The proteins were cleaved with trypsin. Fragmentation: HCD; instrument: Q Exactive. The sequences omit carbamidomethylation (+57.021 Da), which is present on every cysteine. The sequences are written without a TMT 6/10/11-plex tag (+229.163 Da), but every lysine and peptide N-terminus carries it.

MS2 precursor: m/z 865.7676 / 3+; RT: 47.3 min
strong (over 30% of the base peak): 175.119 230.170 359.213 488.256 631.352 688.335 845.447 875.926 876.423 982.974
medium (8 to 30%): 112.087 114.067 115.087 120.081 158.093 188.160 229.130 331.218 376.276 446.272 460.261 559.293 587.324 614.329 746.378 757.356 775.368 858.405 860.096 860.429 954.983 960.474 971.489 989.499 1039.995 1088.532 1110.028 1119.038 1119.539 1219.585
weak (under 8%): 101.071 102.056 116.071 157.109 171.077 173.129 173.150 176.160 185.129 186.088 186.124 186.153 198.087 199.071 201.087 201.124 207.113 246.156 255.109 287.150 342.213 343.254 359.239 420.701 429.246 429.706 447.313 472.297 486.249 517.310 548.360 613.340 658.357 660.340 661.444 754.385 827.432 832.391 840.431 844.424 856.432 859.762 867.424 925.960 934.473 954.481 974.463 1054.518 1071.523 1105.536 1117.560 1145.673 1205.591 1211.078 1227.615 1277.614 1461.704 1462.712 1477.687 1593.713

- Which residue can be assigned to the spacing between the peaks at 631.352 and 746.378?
  Gap 115.026: aspartate (D), residue mass 115.027.

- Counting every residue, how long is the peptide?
  Residues: 21.

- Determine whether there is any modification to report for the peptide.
  No, none.

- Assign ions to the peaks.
  y_1 175.12 | y_2 246.16 | y_3 359.24 | y_4 446.27 | y_5 517.31 | y_6 631.35 | y_7 746.38 | y_8 845.45 | y_9 960.47 | y_10 1088.53 | y_17++ 954.48 | y_19++ 1054.52 | b_1 359.21 | b_2 488.26 | b_3 559.29 | b_4 688.34 | b_5 775.37 | b_6 876.42 | b_7 989.50 | b_8 1117.56 | b_11++ 754.39 | b_13++ 875.93 | b_15++ 982.97 | b_16++ 1040.00 | b_18++ 1119.04 | y_1-H2O 157.11 | y_1-NH3 158.09 | y_2-NH3 229.13 | y_3-NH3 342.21 | y_4-NH3 429.25 | y_6-H2O 613.34 | y_6-NH3 614.33 | y_8-H2O 827.43 | y_11-NH3 1227.62 | y_13-NH3 1461.70 | b_5-H2O 757.36 | b_6-H2O 858.41 | b_7-H2O 971.49 | b_15-NH3++ 974.46 | b_18-H2O++ 1110.03 | a_1 331.22 | a_2 460.26 | a_4 660.34 | p-H2O+++ 859.76 | p-NH3+++ 860.10 | int(SL-CO) 173.13 | int(LA) 185.13 | int(NA) 186.09 | int(EA) 201.09 | int(SL) 201.12 | Q immonium 101.07 | E immonium 102.06 | R-NH3 immonium 112.09 | F immonium 120.08 | whole tag 230.17 | p-NH3+++ M+1 860.43 | b_18++ M+1 1119.54 | y_13-NH3 M+1 1462.71

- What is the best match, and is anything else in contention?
  EEAESTLQSFRQDVDNASLAR (99%)

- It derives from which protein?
  Vimentin (Vim, P20152), residues 197 to 217.

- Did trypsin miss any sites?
  1, after R11.

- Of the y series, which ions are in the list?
  y1, y2, y3, y4, y5, y6, y7, y8, y9, y10, y17 and y19.